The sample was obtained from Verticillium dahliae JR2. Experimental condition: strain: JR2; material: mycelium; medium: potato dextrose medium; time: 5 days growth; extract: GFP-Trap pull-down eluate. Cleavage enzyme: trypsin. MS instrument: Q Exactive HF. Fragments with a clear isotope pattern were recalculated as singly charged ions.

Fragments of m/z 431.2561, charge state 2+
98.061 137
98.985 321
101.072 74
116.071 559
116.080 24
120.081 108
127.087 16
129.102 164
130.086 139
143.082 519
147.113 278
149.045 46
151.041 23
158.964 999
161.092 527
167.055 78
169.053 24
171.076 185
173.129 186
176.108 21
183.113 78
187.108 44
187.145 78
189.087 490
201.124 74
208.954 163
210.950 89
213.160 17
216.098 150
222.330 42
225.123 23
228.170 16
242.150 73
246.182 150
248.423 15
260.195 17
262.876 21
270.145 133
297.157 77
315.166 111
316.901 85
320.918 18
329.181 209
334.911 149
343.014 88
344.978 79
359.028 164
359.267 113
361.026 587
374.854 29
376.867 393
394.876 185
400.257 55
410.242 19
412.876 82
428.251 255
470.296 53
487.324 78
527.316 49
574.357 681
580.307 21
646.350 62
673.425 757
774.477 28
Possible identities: {"STVSQLVK": "firm"}
Chemical formula: C37H68N10O13
Theoretical neutral mass: 860.4967 Da
Precursor mass error: +1.1 ppm
Share of listed intensity explained: 43%
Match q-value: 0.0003
Measured neutral mass: 860.498 Da
Residues whose order the peaks leave open: none
Peak assignments:
673.425 y6
574.357 y5
161.092 a2
189.087 b2
147.113 y1
428.251 internal-VSQL
329.181 internal-SQL
171.076 b2-H2O
129.102 y1-H2O
246.182 y2
130.086 y1-NH3
270.145 b3-H2O
359.267 y3
315.166 internal-VSQ
487.324 y4
297.157 internal-VSQ-H2O
101.072 immonium Q
470.296 y4-NH3
774.477 y7
228.170 y2-H2O